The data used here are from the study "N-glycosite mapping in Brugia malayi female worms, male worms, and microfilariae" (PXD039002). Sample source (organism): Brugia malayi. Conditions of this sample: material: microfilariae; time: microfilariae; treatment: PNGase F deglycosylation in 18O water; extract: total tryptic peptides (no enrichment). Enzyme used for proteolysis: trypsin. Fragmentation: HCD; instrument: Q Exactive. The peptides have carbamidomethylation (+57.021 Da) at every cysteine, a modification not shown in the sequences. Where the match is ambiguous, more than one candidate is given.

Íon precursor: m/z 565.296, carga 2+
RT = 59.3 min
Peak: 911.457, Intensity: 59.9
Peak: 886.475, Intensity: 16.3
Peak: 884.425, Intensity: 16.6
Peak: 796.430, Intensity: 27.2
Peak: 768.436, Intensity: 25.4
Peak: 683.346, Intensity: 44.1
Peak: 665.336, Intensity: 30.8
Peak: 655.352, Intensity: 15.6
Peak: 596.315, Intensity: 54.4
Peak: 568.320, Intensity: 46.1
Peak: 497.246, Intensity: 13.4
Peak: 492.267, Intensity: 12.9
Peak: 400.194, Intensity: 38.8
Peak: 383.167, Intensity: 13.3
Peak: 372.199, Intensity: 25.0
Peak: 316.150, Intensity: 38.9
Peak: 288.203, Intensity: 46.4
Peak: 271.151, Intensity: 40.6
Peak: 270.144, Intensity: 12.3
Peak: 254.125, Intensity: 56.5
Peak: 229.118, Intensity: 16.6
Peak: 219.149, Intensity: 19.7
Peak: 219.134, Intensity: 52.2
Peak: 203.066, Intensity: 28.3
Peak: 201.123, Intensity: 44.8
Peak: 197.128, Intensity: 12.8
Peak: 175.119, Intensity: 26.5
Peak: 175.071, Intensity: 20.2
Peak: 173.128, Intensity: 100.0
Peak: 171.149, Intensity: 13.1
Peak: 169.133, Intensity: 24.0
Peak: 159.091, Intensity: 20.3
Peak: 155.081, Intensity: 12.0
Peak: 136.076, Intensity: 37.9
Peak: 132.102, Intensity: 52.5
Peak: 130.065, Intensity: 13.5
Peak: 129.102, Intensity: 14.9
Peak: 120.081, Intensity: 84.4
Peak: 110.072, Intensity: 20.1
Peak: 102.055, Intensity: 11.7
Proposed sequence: NREPVSLDSL
Est. probability: 0.99
Modifications: none
Formula: C47H80N14O18
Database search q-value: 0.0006
Protein's organism: Brugia malayi
Cleavage: one end was not made by the enzyme
Explained peaks: {"imm E": 102.055, "y1": 132.102, "int. PV-CO": 169.133, "int. DS-CO": 175.071, "int. PV": 197.128, "y2-H2O": 201.123, "int. DS": 203.066, "y2": 219.134, "int. LD": 229.118, "b2-NH3": 254.125, "b2": 271.151, "y3-H2O": 316.150, "a3": 372.199, "b3-NH3": 383.167, "b3": 400.194, "b4": 497.246, "a5": 568.320, "b5": 596.315, "a6": 655.352, "b6-H2O": 665.336, "b6": 683.346, "a7": 768.436, "b7": 796.430, "b8": 911.457}